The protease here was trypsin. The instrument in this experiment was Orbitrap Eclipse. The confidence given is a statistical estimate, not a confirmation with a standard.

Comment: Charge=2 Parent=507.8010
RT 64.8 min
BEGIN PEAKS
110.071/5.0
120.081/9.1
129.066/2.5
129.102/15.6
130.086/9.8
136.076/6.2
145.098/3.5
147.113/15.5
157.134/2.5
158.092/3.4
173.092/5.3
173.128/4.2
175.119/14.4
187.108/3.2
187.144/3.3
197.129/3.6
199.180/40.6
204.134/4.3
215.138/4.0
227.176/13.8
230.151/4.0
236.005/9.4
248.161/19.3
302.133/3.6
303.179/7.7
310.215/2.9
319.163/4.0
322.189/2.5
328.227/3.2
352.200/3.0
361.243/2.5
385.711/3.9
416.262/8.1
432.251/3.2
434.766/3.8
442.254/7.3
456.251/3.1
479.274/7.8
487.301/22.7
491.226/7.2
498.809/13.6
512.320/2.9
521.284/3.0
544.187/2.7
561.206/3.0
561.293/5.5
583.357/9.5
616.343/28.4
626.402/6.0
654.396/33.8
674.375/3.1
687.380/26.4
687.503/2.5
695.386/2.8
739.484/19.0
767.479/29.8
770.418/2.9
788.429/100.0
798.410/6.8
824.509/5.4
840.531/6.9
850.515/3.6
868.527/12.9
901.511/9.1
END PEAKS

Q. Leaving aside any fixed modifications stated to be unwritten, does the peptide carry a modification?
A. No modification to report.

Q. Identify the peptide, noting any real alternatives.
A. LLTAEALGAR - 99%

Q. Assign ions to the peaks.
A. 129.066 = int GA, 145.098 = int TA-CO, 158.092 = y1-NH3, 173.092 = int TA, 175.119 = y1, 187.144 = int LT-CO, 197.129 = int LT-H2O, 199.180 = a2, 215.138 = int LT, 227.176 = b2, 302.133 = int TAE, 303.179 = y3, 310.215 = b3-H2O, 328.227 = b3, 385.711 = y8-H2O²⁺, 416.262 = y4, 442.254 = y9-H2O²⁺, 487.301 = y5, 616.343 = y6, 687.380 = y7, 770.418 = y8-H2O, 788.429 = y8, 901.511 = y9

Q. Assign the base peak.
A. m/z 788.429 is due to y8, that is, the last 8 residues (TAEALGAR), charge 1+.